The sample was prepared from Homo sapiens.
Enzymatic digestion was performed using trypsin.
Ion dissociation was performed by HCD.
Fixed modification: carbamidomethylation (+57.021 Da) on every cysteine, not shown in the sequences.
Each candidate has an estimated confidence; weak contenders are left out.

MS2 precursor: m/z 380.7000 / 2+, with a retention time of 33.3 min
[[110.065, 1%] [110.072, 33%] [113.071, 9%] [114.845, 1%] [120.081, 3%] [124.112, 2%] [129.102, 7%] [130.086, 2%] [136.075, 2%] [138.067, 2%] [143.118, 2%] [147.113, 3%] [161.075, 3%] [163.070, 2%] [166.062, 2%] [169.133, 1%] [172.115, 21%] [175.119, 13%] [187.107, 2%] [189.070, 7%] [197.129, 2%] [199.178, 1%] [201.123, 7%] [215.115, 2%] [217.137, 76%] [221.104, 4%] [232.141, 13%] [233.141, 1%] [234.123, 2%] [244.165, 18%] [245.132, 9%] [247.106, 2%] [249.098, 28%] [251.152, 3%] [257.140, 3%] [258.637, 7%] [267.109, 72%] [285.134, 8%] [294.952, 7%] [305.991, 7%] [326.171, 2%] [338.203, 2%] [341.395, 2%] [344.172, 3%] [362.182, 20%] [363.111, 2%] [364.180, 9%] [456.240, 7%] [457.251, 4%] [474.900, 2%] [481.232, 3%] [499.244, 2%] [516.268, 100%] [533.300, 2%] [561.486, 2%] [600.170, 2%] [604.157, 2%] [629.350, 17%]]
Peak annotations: y_1 +R at 175.12; y_2 +G at 232.14; y_4 +HF at 516.27; y_4^2 at 258.64; y_5 +I at 629.35; b_2 +MI at 245.13; y_2-NH3 at 215.12; y_3-NH3 at 362.18; y_4-NH3 at 499.24; b_3-H2O at 364.18; a_2 at 217.14; internal-IH at 251.15; internal-HF-CO at 257.14; internal-HF at 285.13; H immonium at 110.07; F immonium at 120.08
Proposed sequence: MIHFGR (leaning, 75%)
Measured neutral mass: 759.385 Da